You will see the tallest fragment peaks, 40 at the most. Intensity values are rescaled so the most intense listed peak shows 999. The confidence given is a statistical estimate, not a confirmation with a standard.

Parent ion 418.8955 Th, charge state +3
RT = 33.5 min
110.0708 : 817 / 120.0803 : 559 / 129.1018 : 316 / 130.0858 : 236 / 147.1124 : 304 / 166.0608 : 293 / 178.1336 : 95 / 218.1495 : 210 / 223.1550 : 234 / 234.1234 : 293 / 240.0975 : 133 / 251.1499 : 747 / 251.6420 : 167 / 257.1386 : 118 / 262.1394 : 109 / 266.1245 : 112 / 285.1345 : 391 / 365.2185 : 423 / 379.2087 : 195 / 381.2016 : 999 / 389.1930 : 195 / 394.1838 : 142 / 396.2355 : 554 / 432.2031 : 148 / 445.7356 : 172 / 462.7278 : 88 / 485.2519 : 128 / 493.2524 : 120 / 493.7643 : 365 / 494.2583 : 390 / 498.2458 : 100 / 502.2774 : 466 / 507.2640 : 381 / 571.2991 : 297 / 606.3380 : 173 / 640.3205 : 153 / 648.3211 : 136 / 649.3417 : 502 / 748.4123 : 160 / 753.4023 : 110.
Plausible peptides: {"LHQQVFHFAK": "99%"}
Error: -1.8 ppm
Intensity explained: 78%
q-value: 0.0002
Residues whose order the peaks leave open: none
Assignments: y9+++ = 381.2016, Imm-H = 110.0708, b2 = 251.1499, Imm-F = 120.0803, y5 = 649.3417, y4 = 502.2774, y3 = 365.2185, int(FH) = 285.1345, y8-NH3++ = 494.2583, b4 = 507.2640, y1-H2O = 129.1018, y1 = 147.1124, y9++ = 571.2991, y1-NH3 = 130.0858, a2 = 223.1550, y2 = 218.1495, b3 = 379.2087, b5 = 606.3380, b7++ = 445.7356, y4++ = 251.6420, y6 = 748.4123, int(FHF) = 432.2031, int(HQQ) = 394.1838, y4-NH3 = 485.2519, int(HQQV) = 493.2524, int(FH-CO) = 257.1386, int(HQ) = 266.1245, b6 = 753.4023

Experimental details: Organisms in this study: Yarrowia lipolytica and Rhodotorula toruloides. Conditions of this sample: strain: IFO0880; material: cells; method: label-free data-dependent acquisition, Orbitrap Fusion Lumos. Proteolysis was carried out with trypsin. Dissociation method: HCD.